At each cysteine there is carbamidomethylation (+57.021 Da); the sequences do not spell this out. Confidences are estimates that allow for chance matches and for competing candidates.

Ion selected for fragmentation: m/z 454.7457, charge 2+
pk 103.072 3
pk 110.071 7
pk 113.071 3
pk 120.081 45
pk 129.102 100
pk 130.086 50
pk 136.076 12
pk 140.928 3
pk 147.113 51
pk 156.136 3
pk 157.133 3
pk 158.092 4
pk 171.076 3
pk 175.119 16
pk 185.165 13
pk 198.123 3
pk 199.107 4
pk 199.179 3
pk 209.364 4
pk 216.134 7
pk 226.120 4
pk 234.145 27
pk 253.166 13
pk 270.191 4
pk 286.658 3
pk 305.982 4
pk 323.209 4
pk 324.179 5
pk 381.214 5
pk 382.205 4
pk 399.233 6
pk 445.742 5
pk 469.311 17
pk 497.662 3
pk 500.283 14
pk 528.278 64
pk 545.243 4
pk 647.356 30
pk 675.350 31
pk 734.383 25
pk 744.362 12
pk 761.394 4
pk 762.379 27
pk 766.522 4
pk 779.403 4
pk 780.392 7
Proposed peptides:
1) LREEFSK (high)
Mods: none | Formula: C40H65N11O13 | Theoretical neutral mass: 907.4763 Da | Error: +0.6 ppm | Intensity explained: 78% | Bond coverage: 5 of 6 | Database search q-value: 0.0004
Peak assignments: imm. F at 120.081, y1-H2O+ at 129.102, y1-NH3+ at 130.086, y1+ at 147.113, y2-H2O+ at 216.134, y2+ at 234.145, b2-NH3+ at 253.166, b2+ at 270.191, y3+ at 381.214, b3-NH3+ at 382.205, b3+ at 399.233, precursor-H2O++ at 445.742, a4+ at 500.283, b4+ at 528.278, a5+ at 647.356, b5+ at 675.350, a6+ at 734.383, b6-H2O+ at 744.362, b6+ at 762.379

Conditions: Organism: Homo sapiens. Sample conditions: run type: fraction series; material: kidney cortex biopsy, pooled; fraction: gel slice 05. Proteolysis was carried out with trypsin. MS instrument: Q Exactive HF.